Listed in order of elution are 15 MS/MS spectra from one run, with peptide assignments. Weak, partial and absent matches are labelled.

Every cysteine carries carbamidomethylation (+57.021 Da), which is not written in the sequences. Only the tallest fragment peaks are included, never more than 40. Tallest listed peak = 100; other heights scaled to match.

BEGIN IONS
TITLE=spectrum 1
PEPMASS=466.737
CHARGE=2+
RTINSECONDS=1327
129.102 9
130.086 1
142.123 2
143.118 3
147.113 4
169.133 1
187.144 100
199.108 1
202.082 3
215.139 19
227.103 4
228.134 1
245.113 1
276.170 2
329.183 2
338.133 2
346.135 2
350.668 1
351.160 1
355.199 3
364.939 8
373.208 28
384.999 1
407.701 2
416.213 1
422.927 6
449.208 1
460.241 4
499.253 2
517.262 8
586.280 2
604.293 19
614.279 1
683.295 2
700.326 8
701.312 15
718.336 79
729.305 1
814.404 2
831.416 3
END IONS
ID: TLNSGSPEK, probability 99%
Modified residues: none; Molecular formula: C38H65N11O16; Source protein: Condensin-2 complex subunit D3 (NCAPD3, P42695); Species: Homo sapiens; Observed mass: 931.459 Da
Ion assignments: 129.102 = y1-H2O; 130.086 = y1-NH3; 147.113 = y1; 187.144 = a2; 199.108 = int PE-CO; 202.082 = int NS; 215.139 = b2; 227.103 = int PE; 228.134 = int LN; 329.183 = b3; 346.135 = int NSGS; 350.668 = y7-H2O++; 351.160 = y7-NH3++; 355.199 = y3-H2O; 373.208 = y3; 407.701 = y8-NH3++; 416.213 = b4; 460.241 = y4; 499.253 = y5-H2O; 517.262 = y5; 586.280 = y6-H2O; 604.293 = y6; 700.326 = y7-H2O; 701.312 = y7-NH3; 718.336 = y7; 831.416 = y8

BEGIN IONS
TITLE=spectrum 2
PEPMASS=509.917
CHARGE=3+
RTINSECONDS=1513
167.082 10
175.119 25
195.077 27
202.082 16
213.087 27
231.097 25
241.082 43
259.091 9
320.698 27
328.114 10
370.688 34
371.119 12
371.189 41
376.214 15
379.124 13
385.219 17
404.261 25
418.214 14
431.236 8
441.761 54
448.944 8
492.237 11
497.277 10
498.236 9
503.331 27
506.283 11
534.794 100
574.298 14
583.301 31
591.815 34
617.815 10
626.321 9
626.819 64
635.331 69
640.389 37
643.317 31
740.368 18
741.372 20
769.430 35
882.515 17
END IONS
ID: Q[+0.9840]ESNGEIEHVTKR, probability 99%
Modified residues: deamidation on Q1; Molecular formula: C62H102N20O25; Source protein: Condensin-2 complex subunit D3 (NCAPD3, P42695); Species: Homo sapiens; Observed mass: 1526.729 Da
Ion assignments: 175.119 = y1; 202.082 = int SN; 231.097 = a2; 241.082 = b2-H2O; 259.091 = b2; 320.698 = y5++; 328.114 = b3-H2O; 376.214 = y6-H2O++; 385.219 = y6++; 404.261 = y3; 441.761 = y7++; 497.277 = y8-H2O++; 503.331 = y4; 506.283 = y8++; 534.794 = y9++; 583.301 = y10-NH3++; 591.815 = y10++; 626.321 = y11-H2O++; 626.819 = y11-NH3++; 635.331 = y11++; 640.389 = y5; 769.430 = y6; 882.515 = y7

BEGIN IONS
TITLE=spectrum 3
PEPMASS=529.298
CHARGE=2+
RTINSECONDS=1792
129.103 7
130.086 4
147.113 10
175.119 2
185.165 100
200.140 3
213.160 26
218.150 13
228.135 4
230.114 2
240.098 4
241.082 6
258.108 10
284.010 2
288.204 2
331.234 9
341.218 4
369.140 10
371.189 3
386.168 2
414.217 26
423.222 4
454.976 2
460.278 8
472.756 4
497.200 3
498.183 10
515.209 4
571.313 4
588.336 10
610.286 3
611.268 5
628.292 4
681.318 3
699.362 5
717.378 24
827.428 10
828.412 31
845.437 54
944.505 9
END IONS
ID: LVQEQELAK, probability 99%
Modified residues: none; Molecular formula: C46H80N12O16; Source protein: Condensin-2 complex subunit D3 (NCAPD3, P42695); Species: Homo sapiens; Observed mass: 1056.581 Da
Ion assignments: 129.103 = y1-H2O; 130.086 = y1-NH3; 147.113 = y1; 185.165 = a2; 200.140 = y2-H2O; 213.160 = b2; 218.150 = y2; 228.135 = int VQ; 230.114 = int QE-CO; 240.098 = int QE-H2O; 258.108 = int QE; 331.234 = y3; 341.218 = b3; 386.168 = int QEQ; 414.217 = y7-H2O++; 423.222 = y7++; 460.278 = y4; 472.756 = y8++; 515.209 = int QEQE; 571.313 = y5-NH3; 588.336 = y5; 699.362 = y6-H2O; 717.378 = y6; 827.428 = y7-H2O; 828.412 = y7-NH3; 845.437 = y7; 944.505 = y8

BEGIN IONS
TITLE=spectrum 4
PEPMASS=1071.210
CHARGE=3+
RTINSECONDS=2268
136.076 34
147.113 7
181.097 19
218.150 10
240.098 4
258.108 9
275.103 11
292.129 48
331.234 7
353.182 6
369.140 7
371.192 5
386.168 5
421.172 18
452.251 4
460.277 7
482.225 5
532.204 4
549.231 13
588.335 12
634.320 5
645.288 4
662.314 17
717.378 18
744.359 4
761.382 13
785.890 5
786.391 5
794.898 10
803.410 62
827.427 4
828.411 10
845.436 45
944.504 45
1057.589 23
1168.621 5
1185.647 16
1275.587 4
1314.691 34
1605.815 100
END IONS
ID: [+42.0106]-KQLASELEYDMKKYQEQLVQEQELAK, probability 90%
Modified residues: acetylation on the N-terminus; Molecular formula: C141H227N35O48S; Source protein: Condensin-2 complex subunit D3 (NCAPD3, P42695); Species: Homo sapiens; Observed mass: 3210.608 Da
Ion assignments: 136.076 = immonium Y; 147.113 = y1; 218.150 = y2; 240.098 = int QE-H2O; 258.108 = int QE; 292.129 = int YQ; 331.234 = y3; 353.182 = int EQL-H2O; 371.192 = int EQL; 386.168 = int QEQ; 421.172 = int YQE; 460.277 = y4; 549.231 = int YQEQ; 588.335 = y5; 717.378 = y6; 794.898 = b13-H2O++; 803.410 = y13++; 827.427 = y7-H2O; 828.411 = y7-NH3; 845.436 = y7; 944.504 = y8; 1057.589 = y9; 1168.621 = y10-NH3; 1185.647 = y10; 1314.691 = y11; 1605.815 = y13

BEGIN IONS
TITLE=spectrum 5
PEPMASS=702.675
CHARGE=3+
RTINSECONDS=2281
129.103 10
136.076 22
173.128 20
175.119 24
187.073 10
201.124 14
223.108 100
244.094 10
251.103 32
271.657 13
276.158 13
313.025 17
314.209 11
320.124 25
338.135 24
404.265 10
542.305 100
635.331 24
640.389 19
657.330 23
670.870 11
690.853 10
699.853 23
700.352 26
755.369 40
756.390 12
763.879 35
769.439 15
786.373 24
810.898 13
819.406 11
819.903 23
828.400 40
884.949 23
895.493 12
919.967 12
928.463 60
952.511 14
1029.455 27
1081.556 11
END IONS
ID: SYSLEQESNGEIEHVTKR, probability 99%
Modified residues: none; Molecular formula: C88H140N26O34; Source protein: Condensin-2 complex subunit D3 (NCAPD3, P42695); Species: Homo sapiens; Observed mass: 2105.003 Da
Ion assignments: 136.076 = immonium Y; 173.128 = int SL-CO; 175.119 = y1; 187.073 = int GE; 201.124 = int SL; 223.108 = a2; 251.103 = b2; 320.124 = b3-H2O; 338.135 = b3; 404.265 = y3; 635.331 = y11++; 640.389 = y5; 690.853 = y12-H2O++; 699.853 = y12++; 700.352 = y12++ M+1; 755.369 = y13-NH3++; 763.879 = y13++; 769.439 = y6; 819.406 = y14-H2O++; 828.400 = y14++; 884.949 = y15++; 928.463 = y16++

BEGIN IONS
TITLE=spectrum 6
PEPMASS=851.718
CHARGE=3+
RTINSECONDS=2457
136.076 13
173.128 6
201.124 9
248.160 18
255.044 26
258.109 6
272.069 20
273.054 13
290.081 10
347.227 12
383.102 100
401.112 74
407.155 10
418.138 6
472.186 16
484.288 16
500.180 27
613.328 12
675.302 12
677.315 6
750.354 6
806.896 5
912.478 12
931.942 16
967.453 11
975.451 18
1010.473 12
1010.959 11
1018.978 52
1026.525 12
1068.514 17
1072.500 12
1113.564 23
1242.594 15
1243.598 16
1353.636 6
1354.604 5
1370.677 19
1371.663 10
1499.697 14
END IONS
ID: [+42.0106]-CSQVSSYSLEQESNGEIEHVTK, probability 99%
Modified residues: acetylation on the N-terminus; Molecular formula: C105H165N29O43S; Source protein: Condensin-2 complex subunit D3 (NCAPD3, P42695); Species: Homo sapiens; Observed mass: 2552.132 Da
Ion assignments: 136.076 = immonium Y; 173.128 = int SL-CO; 201.124 = int SL; 248.160 = y2; 258.109 = int EQ; 272.069 = b2-H2O; 290.081 = b2; 347.227 = y3; 401.112 = b3-NH3; 418.138 = b3; 484.288 = y4; 500.180 = b4-NH3; 613.328 = y5; 677.315 = y12-NH3++; 750.354 = y13++; 806.896 = y14++; 912.478 = y8; 931.942 = y16++; 975.451 = y17++; 1010.473 = y18-NH3++; 1018.978 = y18++; 1026.525 = y9; 1068.514 = y19++; 1113.564 = y10; 1242.594 = y11; 1243.598 = y11 M+1; 1353.636 = y12-NH3; 1370.677 = y12; 1499.697 = y13

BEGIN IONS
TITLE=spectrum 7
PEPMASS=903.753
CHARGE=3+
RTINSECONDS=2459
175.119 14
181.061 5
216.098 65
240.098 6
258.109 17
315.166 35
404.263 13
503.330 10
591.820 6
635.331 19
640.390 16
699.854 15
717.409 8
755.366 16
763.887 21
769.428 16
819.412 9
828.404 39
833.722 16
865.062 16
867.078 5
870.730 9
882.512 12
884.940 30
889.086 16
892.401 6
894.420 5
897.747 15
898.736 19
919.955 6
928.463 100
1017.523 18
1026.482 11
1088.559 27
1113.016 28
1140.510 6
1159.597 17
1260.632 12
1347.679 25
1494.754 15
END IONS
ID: [+42.0106]-CSQVSSYSLEQESNGEIEHVTKR, probability 99%
Modified residues: acetylation on the N-terminus; Molecular formula: C111H177N33O44S; Source protein: Condensin-2 complex subunit D3 (NCAPD3, P42695); Species: Homo sapiens; Observed mass: 2708.237 Da
Ion assignments: 175.119 = y1; 216.098 = int SQ; 240.098 = int EQ-H2O; 258.109 = int EQ; 315.166 = int SQV; 404.263 = y3; 503.330 = y4; 591.820 = y10++; 635.331 = y11++; 640.390 = y5; 699.854 = y12++; 755.366 = y13-NH3++; 763.887 = y13++; 769.428 = y6; 828.404 = y14++; 882.512 = y7; 884.940 = y15++; 897.747 = precursor-H2O+++; 919.955 = y16-NH3++; 928.463 = y16++

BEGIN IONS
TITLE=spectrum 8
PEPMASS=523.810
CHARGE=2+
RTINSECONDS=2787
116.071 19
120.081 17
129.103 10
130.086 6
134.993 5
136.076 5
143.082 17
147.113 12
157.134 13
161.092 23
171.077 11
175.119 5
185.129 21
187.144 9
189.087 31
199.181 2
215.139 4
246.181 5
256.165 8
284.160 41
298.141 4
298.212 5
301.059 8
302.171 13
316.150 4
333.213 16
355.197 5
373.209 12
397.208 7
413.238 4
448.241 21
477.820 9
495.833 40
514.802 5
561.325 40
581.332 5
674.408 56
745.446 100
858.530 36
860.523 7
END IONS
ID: STIAILN[+0.9840]SVK, probability 99%
Modified residues: deamidation on N7; Molecular formula: C46H83N11O16; Source protein: Condensin-2 complex subunit D3 (NCAPD3, P42695); Species: Homo sapiens; Observed mass: 1045.605 Da
Ion assignments: 129.103 = y1-H2O; 130.086 = y1-NH3; 147.113 = y1; 157.134 = int IA-CO; 161.092 = a2; 171.077 = b2-H2O; 185.129 = int IA; 187.144 = int TI-CO; 189.087 = b2; 215.139 = int TI; 246.181 = y2; 284.160 = b3-H2O; 298.141 = int LN[+0.9840]S-H2O; 298.212 = int IAI; 302.171 = b3; 316.150 = int LN[+0.9840]S; 333.213 = y3; 355.197 = b4-H2O; 373.209 = b4; 413.238 = int AILN[+0.9840]; 448.241 = y4; 514.802 = precursor-H2O++; 561.325 = y5; 674.408 = y6; 745.446 = y7; 858.530 = y8

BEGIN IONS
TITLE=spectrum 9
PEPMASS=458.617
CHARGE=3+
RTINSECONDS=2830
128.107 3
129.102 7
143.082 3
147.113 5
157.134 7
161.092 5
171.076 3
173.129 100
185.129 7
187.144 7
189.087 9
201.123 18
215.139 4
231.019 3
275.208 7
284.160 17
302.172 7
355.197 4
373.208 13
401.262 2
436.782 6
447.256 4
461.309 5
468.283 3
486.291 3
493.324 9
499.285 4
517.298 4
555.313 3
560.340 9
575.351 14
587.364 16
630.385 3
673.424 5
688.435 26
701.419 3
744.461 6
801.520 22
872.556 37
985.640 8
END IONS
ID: SLSTIAILNSVKK, probability 98%
Modified residues: none; Molecular formula: C61H112N16O19; Source protein: Condensin-2 complex subunit D3 (NCAPD3, P42695); Species: Homo sapiens; Observed mass: 1372.829 Da
Ion assignments: 129.102 = y1-H2O; 147.113 = y1; 157.134 = int IA-CO; 161.092 = int ST-CO; 171.076 = int ST-H2O; 173.129 = a2; 185.129 = int IA; 187.144 = int TI-CO; 189.087 = int ST; 201.123 = b2; 215.139 = int TI; 275.208 = y2; 284.160 = int LST-H2O; 302.172 = int LST; 373.208 = int STIA; 401.262 = y7++; 436.782 = y8++; 461.309 = y4; 493.324 = y9++; 555.313 = b6-H2O; 575.351 = y5; 587.364 = y11++; 688.435 = y6; 801.520 = y7; 872.556 = y8; 985.640 = y9

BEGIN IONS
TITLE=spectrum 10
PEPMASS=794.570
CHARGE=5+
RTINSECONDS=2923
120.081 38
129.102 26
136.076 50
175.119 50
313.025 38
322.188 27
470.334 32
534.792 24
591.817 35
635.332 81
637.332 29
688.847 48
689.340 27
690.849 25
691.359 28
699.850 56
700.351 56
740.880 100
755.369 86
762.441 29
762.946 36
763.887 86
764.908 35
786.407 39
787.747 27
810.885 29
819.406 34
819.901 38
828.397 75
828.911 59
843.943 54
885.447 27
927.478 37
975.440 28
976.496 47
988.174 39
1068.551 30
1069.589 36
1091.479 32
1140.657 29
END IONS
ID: [+43.0058]-PFTLNSGSPEKTCSQVSSYSLEQESNGEIEHVTKR, probability 60% or none of these, probability 40%
Observed mass: 3967.814 Da
Ion assignments: 120.081 = immonium F; 136.076 = immonium Y; 175.119 = y1; 534.792 = y9++; 591.817 = y10++; 635.332 = y11++; 690.849 = y12-H2O++; 699.850 = y12++; 700.351 = y12++ M+1; 755.369 = y13-NH3++; 763.887 = y13++; 819.406 = y14-H2O++; 819.901 = y14-NH3++; 828.397 = y14++

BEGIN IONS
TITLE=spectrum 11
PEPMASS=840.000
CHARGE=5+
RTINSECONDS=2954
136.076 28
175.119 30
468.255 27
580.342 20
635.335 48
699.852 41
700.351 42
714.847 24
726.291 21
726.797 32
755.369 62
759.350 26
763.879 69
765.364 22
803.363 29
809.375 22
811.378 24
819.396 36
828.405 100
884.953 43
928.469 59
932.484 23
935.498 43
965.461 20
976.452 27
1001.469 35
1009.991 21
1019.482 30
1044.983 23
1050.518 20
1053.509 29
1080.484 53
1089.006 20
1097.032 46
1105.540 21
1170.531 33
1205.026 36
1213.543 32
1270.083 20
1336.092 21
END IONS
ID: GVLPFTLN[+0.9840]SGSPEKTCSQVSSYSLEQESNGEIEHVTKR, probability 45% or GVLPFTLNSGSPEKTCSQVSSYSLEQESNGEIEHVTKR with an M+1 precursor, probability 20% or GVLPFTLNSGSPEKTCSQ[+0.9840]VSSYSLEQESNGEIEHVTKR, probability 20%
Source protein: Condensin-2 complex subunit D3 (NCAPD3, P42695); Species: Homo sapiens; Observed mass: 4194.964 Da
Ion assignments (best match): 136.076 = immonium Y; 175.119 = y1; 635.335 = y11++; 699.852 = y12++; 700.351 = y12++ M+1; 755.369 = y13-NH3++; 763.879 = y13++; 819.396 = y14-H2O++; 828.405 = y14++; 884.953 = y15++; 928.469 = y16++; 1001.469 = y17-NH3++; 1009.991 = y17++; 1044.983 = y18-NH3++; 1053.509 = y18++; 1097.032 = y19++

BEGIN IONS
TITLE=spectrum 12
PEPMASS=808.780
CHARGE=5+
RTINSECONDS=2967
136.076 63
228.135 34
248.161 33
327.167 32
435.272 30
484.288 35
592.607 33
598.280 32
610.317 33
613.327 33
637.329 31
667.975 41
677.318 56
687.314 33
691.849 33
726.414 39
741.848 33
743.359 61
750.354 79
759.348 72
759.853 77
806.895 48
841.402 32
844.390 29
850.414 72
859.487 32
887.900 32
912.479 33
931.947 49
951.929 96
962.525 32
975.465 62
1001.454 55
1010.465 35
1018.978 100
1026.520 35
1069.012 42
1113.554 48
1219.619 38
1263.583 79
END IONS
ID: GVLPFTLNSGSPEKTCSQVSSYSLEQESNGEIEHVTK with an M+1 precursor, probability 35% or GVLPFTLN[+0.9840]SGSPEKTCSQVSSYSLEQESNGEIEHVTK, probability 35% or GVLPFTLNSGSPEKTCSQ[+0.9840]VSSYSLEQESNGEIEHVTK, probability 20%
Source protein: Condensin-2 complex subunit D3 (NCAPD3, P42695); Species: Homo sapiens; Observed mass: 4038.864 Da (M+1 peak)
Ion assignments (best match): 136.076 = immonium Y; 228.135 = int LN; 248.161 = y2; 484.288 = y4; 613.327 = y5; 677.318 = y12-NH3++; 726.414 = y6; 741.848 = y13-NH3++; 750.354 = y13++; 806.895 = y14++; 841.402 = y15-H2O++; 850.414 = y15++; 912.479 = y8; 931.947 = y16++; 975.465 = y17++; 1010.465 = y18-NH3++; 1018.978 = y18++; 1026.520 = y9; 1113.554 = y10

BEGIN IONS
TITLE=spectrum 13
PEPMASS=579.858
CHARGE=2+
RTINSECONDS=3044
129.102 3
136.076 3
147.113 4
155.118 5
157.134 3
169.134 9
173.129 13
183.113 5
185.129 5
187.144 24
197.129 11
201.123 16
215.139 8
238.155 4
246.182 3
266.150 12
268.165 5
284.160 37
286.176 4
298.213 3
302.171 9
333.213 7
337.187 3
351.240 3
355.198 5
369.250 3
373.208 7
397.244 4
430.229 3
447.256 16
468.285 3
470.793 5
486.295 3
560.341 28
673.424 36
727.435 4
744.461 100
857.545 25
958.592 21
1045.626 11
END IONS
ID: LSTIAILNSVK, probability 99%
Modified residues: none; Molecular formula: C52H95N13O16; Source protein: Condensin-2 complex subunit D3 (NCAPD3, P42695); Species: Homo sapiens; Observed mass: 1157.701 Da
Ion assignments: 129.102 = y1-H2O; 147.113 = y1; 157.134 = int IA-CO; 173.129 = a2; 183.113 = b2-H2O; 185.129 = int IA; 187.144 = int TI-CO; 197.129 = int TI-H2O; 201.123 = b2; 215.139 = int TI; 246.182 = y2; 268.165 = int TIA-H2O; 284.160 = b3-H2O; 286.176 = int TIA; 298.213 = int IAI; 302.171 = b3; 333.213 = y3; 373.208 = int STIA; 397.244 = b4-H2O; 430.229 = y4-NH3; 447.256 = y4; 468.285 = b5-H2O; 470.793 = y9-H2O++; 486.295 = b5; 560.341 = y5; 673.424 = y6; 727.435 = y7-NH3; 744.461 = y7; 857.545 = y8; 958.592 = y9; 1045.626 = y10

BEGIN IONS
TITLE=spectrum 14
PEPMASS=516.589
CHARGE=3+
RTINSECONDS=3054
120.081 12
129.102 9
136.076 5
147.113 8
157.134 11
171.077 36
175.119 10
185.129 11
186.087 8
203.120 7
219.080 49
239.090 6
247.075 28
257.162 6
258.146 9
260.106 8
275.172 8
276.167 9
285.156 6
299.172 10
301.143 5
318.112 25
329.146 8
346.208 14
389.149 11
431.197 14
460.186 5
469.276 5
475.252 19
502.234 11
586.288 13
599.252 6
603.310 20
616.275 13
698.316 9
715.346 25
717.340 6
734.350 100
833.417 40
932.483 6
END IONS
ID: DMALANVVMQEAQK, probability 99%
Modified residues: none; Molecular formula: C64H110N18O22S2; Source protein: Condensin-2 complex subunit D3 (NCAPD3, P42695); Species: Homo sapiens; Observed mass: 1546.745 Da
Ion assignments: 129.102 = y1-H2O; 147.113 = y1; 157.134 = int AL-CO; 185.129 = int AL; 186.087 = int AN; 219.080 = a2; 247.075 = b2; 257.162 = y2-H2O; 258.146 = y2-NH3; 260.106 = int MQ; 275.172 = y2; 285.156 = int ANV; 299.172 = int LAN; 318.112 = b3; 329.146 = int QEA; 346.208 = y3; 389.149 = int MQE; 431.197 = b4; 460.186 = int MQEA; 475.252 = y4; 502.234 = b5; 586.288 = y5-NH3; 599.252 = b6-NH3; 603.310 = y5; 616.275 = b6; 698.316 = b7-NH3; 715.346 = b7; 734.350 = y6; 833.417 = y7; 932.483 = y8

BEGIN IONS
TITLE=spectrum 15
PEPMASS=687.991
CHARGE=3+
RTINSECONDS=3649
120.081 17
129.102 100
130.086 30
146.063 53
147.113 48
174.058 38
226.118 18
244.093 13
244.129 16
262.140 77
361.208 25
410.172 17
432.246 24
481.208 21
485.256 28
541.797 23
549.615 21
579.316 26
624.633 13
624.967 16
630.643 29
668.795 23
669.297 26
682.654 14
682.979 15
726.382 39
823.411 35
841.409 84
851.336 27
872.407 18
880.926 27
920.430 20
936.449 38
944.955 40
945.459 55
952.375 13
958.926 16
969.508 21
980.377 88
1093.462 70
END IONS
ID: [+42.0106]-MQDYRDELKDFFAVDK, probability 99%
Modified residues: acetylation on the N-terminus; Molecular formula: C92H136N22O30S; Source protein: Condensin-2 complex subunit D3 (NCAPD3, P42695); Species: Homo sapiens; Observed mass: 2060.951 Da
Ion assignments: 120.081 = immonium F; 129.102 = y1-H2O; 130.086 = y1-NH3; 146.063 = a1; 147.113 = y1; 174.058 = b1; 244.093 = int QD; 244.129 = y2-H2O; 262.140 = y2; 361.208 = y3; 410.172 = int DFF; 432.246 = y4; 481.208 = int DFFA; 485.256 = y8++; 541.797 = y9++; 579.316 = y5; 668.795 = b10++; 669.297 = b10++ M+1; 726.382 = y6; 823.411 = y13++; 841.409 = y7; 851.336 = b6; 872.407 = y14-NH3++; 880.926 = y14++; 936.449 = y15-NH3++; 944.955 = y15++; 945.459 = y15++ M+1; 969.508 = y8; 980.377 = b7; 1093.462 = b8

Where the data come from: The sample was obtained from Homo sapiens. Note that fragmentation was by HCD.